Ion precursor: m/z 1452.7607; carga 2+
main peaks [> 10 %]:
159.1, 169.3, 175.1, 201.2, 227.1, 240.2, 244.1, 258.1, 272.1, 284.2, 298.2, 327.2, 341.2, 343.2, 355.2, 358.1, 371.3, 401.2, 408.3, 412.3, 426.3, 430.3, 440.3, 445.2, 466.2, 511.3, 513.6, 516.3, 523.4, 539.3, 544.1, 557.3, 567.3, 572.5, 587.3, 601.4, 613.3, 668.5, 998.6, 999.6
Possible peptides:
1) VTGLSVPEAFVGYTGELGEPQWSVLLR (90%)
PTMs: none
Calculated mass: 2903.5069 Da
Error: -0.0 ppm
Intensity explained: 31%
Cleavages seen: 8 of 26
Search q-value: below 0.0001
From protein: Malate synthase G (glcB, I7FMS9)
Taxon: Mycolicibacterium smegmatis
Measured neutral mass: 2903.507 Da
Stretches of unproven order: V1-T2, S5-V6, P7-E19, P20-W22, S23-V24
Ion assignments:
imm(W)	159.1
y1	175.1
b2	201.2
b3	258.1
b4	371.3
y3	401.2
b5-18	440.3
b6-18	539.3
b6	557.3
y5	587.3
y8	998.6
y8 isotope	999.6

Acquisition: The sample comes from Mycolicibacterium smegmatis. Sample details: material: whole cells; medium: Middlebrook 7H9; time: mid-exponential phase (OD600 0.8); genotype: wild type. The protease here was trypsin. Source instrument: Orbitrap Fusion. Fragment tolerance: 0.5 m/z.